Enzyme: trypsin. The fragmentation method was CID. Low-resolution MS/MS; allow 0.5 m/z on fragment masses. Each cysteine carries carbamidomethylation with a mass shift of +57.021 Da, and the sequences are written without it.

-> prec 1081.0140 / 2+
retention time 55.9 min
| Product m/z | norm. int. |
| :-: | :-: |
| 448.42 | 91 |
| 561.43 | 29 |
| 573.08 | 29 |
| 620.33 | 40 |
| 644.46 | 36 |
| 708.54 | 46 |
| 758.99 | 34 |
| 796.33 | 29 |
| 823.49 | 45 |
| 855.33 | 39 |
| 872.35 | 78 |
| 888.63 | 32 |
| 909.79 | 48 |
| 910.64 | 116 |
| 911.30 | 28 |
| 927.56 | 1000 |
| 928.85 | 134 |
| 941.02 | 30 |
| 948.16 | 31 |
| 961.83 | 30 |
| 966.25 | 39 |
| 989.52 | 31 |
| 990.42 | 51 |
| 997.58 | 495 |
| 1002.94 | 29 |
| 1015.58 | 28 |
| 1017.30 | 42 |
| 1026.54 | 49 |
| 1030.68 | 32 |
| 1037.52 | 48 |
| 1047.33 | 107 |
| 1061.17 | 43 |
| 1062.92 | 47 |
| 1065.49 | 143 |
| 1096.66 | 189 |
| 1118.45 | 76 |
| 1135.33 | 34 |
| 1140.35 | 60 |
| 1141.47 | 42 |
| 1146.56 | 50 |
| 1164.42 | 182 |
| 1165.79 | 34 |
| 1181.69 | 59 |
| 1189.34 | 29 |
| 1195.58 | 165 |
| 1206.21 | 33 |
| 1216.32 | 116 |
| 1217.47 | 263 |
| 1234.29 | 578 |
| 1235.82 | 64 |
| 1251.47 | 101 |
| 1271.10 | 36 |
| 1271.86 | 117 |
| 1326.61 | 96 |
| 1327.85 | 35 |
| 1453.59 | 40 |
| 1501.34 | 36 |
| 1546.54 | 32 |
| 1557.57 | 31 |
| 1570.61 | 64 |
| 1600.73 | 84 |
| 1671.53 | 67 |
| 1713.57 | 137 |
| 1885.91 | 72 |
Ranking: {"GVLGYTDEMVVSSDFIGDTR": 0.99}
Elemental formula: C93H145N23O34S | Error: +4.1 ppm | Explained intensity: 39% | Bonds covered: 12 of 19 | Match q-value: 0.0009 | Residues whose order the peaks leave open: G1-V2, L3-T6, D7-E8, G17-D18, T19-R20
Explained peaks: 997.58 is y9, 1096.66 is y10, 1164.42 is b11, 1195.58 is y11, 1065.49 is b10, 1713.57 is b16, 910.64 is y8, 1047.33 is b10-H2O, 1251.47 is b12, 1326.61 is y12, 448.42 is y4, 1600.73 is b15, 1885.91 is b18, 1570.61 is y14, 1146.56 is b11-H2O, 1037.52 is a10, 708.54 is y6, 823.49 is y7, 1453.59 is b14, 966.25 is b9, 1002.94 is y18^2+, 561.43 is y5